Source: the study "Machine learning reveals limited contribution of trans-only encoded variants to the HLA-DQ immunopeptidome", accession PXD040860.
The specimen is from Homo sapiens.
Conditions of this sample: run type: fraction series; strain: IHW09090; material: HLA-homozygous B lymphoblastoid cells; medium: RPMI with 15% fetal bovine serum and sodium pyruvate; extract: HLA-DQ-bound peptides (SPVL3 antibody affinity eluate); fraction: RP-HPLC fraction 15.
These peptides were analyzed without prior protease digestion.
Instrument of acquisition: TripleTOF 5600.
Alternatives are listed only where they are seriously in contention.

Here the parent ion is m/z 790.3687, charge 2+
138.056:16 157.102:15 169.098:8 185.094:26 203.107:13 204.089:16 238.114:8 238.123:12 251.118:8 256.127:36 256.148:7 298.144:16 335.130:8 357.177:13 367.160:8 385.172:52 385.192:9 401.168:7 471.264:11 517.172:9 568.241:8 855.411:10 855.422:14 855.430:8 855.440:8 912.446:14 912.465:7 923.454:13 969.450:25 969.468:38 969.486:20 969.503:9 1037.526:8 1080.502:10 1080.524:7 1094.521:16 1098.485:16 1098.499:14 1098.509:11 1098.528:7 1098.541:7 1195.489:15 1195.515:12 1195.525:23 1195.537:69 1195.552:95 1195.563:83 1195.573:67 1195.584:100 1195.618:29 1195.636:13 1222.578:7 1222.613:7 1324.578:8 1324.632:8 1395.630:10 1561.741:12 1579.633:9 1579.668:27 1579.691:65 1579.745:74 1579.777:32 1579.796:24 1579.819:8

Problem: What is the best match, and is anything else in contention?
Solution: SPAEPEGGPASEGAARP, confident, 99%

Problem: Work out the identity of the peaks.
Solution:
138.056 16 unknown
157.102 15 a2
169.098 8 unknown
185.094 26 b2
203.107 13 unknown
204.089 16 unknown
238.114 8 unknown
238.123 12 b3-H2O
251.118 8 unknown
256.127 36 b3
256.148 7 unknown
298.144 16 unknown
335.130 8 unknown
357.177 13 a4
367.160 8 b4-H2O
385.172 52 b4
385.192 9 unknown
401.168 7 unknown
471.264 11 y5
517.172 9 unknown
568.241 8 unknown
855.411 10 unknown
855.422 14 unknown
855.430 8 y9
855.440 8 unknown
912.446 14 y10
912.465 7 unknown
923.454 13 unknown
969.450 25 unknown
969.468 38 y11
969.486 20 unknown
969.503 9 unknown
1037.526 8 unknown
1080.502 10 y12-H2O
1080.524 7 unknown
1094.521 16 unknown
1098.485 16 unknown
1098.499 14 unknown
1098.509 11 y12
1098.528 7 unknown
1098.541 7 unknown
1195.489 15 unknown
1195.515 12 unknown
1195.525 23 unknown
1195.537 69 unknown
1195.552 95 unknown
1195.563 83 unknown
1195.573 67 y13
1195.584 100 unknown
1195.618 29 unknown
1195.636 13 unknown
1222.578 7 unknown
1222.613 7 unknown
1324.578 8 unknown
1324.632 8 y14
1395.630 10 y15
1561.741 12 unknown
1579.633 9 unknown
1579.668 27 unknown
1579.691 65 unknown
1579.745 74 unknown
1579.777 32 unknown
1579.796 24 unknown
1579.819 8 unknown